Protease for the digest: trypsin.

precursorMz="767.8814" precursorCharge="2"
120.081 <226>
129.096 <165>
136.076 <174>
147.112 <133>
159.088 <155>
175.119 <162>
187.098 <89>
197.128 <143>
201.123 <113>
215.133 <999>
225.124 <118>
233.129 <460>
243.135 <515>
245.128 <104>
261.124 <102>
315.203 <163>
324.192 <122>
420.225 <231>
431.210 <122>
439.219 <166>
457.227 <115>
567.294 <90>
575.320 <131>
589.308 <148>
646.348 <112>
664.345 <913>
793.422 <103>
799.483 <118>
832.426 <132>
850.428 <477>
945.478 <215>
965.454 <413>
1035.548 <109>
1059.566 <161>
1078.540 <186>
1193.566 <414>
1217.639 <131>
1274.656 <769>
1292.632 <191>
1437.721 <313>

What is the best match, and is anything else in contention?
#1 ELVDIDWPFWSK [secure]

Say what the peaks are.
mz,ion
664.35,y5
243.14,b2
850.43,y6
1193.57,y9
965.45,y7
420.23,y3
120.08,F immonium
1292.63,y10
1078.54,y8
439.22,b4-H2O
147.11,y1
324.19,b3-H2O
431.21,internal WPF
225.12,b2-H2O
457.23,b4
245.13,internal PF
567.29,y4